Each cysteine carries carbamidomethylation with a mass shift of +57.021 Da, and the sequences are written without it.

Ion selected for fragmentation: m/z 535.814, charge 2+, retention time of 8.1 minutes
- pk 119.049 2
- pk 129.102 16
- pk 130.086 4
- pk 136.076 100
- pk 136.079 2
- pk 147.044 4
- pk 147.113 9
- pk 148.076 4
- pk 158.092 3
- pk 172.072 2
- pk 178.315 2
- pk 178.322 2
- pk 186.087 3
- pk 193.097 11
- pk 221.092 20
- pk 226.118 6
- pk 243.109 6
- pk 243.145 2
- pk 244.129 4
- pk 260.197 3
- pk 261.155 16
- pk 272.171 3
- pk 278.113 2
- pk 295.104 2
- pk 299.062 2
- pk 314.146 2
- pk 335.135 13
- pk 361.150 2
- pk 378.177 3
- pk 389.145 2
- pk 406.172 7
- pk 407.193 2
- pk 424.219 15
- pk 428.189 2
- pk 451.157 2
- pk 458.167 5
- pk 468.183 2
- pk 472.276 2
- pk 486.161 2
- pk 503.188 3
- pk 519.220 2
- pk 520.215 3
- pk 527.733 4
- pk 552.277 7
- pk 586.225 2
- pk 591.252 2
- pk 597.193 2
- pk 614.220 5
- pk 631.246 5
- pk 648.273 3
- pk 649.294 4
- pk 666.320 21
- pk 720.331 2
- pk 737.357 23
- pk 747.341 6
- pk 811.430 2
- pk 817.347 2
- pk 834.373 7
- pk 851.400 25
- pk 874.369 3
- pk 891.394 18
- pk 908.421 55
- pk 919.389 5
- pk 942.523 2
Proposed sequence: KDLNKPDLK (0.90)
Modifications: none; Explained intensity: 10%; Bonds covered: 5 of 8; Precursor neutral mass: 1069.613 Da; Residues whose order the peaks leave open: L3-K5, P6-D7
Identified fragments: 129.102 is y1-H2O | 130.086 is y1-NH3 | 147.113 is y1 | 226.118 is b2-H2O | 244.129 is b2 | 260.197 is y2 | 472.276 is y4 | 811.430 is b7 | 942.523 is y8

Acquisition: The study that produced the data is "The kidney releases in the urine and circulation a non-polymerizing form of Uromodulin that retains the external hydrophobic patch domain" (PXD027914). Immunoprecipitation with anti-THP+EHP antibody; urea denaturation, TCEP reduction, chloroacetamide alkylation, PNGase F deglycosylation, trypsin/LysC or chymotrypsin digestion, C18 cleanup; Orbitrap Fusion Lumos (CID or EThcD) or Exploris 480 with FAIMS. The protease used was trypsin. Fragmentation method: HCD.